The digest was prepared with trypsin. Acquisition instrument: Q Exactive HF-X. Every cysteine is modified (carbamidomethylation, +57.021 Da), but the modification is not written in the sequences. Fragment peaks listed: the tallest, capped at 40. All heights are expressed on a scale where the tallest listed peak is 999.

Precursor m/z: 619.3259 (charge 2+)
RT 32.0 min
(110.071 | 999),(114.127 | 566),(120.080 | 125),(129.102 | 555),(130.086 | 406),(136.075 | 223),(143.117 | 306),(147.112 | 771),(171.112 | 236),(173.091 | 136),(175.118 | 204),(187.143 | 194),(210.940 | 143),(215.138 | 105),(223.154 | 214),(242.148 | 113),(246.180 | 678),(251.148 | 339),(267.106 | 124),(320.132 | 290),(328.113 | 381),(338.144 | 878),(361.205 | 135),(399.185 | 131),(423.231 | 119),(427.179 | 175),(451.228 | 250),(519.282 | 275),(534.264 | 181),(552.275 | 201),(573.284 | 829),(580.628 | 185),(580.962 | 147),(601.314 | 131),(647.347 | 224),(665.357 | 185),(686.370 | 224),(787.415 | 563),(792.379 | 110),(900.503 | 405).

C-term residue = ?
K = lysine.

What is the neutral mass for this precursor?
By the relation M = (m/z − 1.00728) × 2, M is 1236.637 Da.

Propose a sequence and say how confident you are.
AEHLTLPDDVK (0.99)

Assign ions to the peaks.
mz,ion
110.071,Imm-H
338.144,b(3)
573.284,y(5)
147.112,y(1)
246.180,y(2)
787.415,y(7)
129.102,y(1)-H2O
130.086,y(1)-NH3
900.503,y(8)
328.113,int. PDD
251.148,int. HL
320.132,b(3)-H2O
519.282,y(9)²⁺
451.228,b(4)
647.347,b(6)-H2O
686.370,y(6)
223.154,int. HL-CO
552.275,b(5)
187.143,int. LT-CO
665.357,b(6)
534.264,b(5)-H2O
427.179,int. PDDV
173.091,a(2)
361.205,y(3)
267.106,int. EH
423.231,a(4)
215.138,int. LT

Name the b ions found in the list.
b3, b4, b5 and b6.